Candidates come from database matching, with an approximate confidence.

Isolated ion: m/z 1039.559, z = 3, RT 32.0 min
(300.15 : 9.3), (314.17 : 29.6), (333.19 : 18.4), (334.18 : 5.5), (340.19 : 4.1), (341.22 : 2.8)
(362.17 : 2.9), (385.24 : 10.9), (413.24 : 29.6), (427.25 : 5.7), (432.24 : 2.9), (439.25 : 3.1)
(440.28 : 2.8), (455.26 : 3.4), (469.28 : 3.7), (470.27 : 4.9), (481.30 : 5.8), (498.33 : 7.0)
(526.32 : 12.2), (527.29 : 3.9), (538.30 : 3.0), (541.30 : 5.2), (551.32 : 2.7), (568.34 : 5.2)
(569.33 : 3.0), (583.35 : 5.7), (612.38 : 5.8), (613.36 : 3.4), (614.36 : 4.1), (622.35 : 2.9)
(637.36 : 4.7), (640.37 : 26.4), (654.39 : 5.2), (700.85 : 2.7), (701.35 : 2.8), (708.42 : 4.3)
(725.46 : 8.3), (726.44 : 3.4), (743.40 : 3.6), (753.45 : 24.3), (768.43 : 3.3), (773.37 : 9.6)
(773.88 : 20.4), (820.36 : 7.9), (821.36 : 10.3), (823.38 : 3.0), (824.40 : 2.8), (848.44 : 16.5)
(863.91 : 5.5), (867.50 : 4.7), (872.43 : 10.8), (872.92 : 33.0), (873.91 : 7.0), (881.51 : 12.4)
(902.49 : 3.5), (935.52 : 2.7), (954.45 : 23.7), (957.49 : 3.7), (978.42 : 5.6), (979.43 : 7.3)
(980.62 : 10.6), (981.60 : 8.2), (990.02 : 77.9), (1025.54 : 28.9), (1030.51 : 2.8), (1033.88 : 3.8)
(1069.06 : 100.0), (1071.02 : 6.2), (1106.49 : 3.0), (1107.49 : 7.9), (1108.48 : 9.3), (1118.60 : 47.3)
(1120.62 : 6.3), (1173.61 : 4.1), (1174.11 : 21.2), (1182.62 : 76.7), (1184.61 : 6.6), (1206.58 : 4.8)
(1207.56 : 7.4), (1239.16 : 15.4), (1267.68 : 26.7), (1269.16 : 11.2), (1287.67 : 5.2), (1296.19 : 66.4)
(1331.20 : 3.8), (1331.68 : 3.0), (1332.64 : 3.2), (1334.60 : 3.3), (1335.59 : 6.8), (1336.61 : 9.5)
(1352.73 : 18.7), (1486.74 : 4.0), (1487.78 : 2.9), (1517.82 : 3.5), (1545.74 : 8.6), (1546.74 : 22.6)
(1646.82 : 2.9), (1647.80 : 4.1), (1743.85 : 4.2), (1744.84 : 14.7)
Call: LAEVLGGIQVSAPSVPVVTNVEARPNADASR
Estimated probability: 0.90
Modifications: none | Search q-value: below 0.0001 | Protein's organism: Myxococcus xanthus | Measured neutral mass: 3115.655 Da
Assigned peaks: 300.15: int. AEV; 314.17: b3; 333.19: y3; 341.22: int. IQV; 385.24: a4; 413.24: b4; 498.33: a5; 526.32: b5; 583.35: b6; 612.38: a7; 622.35: b7-H2O; 640.37: b7; 700.85: y13 2+; 701.35: y13 2+ isotope; 725.46: a8; 753.45: b8; 848.44: y16 2+; 881.51: b9; 957.49: y9; 990.02: y19 2+; 1025.54: y20 2+; 1033.88: parent-NH3 3+; 1069.06: y21 2+; 1118.60: y22 2+; 1173.61: y23-H2O 2+; 1174.11: y23-NH3 2+; 1182.62: y23 2+; 1239.16: y24 2+; 1267.68: y25 2+; 1287.67: y26-NH3 2+; 1296.19: y26 2+; 1352.73: y27 2+
Probable co-eluting peptide: GIYPTPIEVQGTPC[Carbamidomethyl]MAWR (2+), giving 334.18: b3; 432.24: y3; 820.36: y6; 1106.49: y9; 1334.60: y11

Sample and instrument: The sample material stems from Myxococcus xanthus DK 1622. Recorded for this sample: strain: DK1622 background; material: cells. Protein digestion was performed with trypsin. Mass spectrometer: Orbitrap Exploris 480. Fragmentation method: HCD.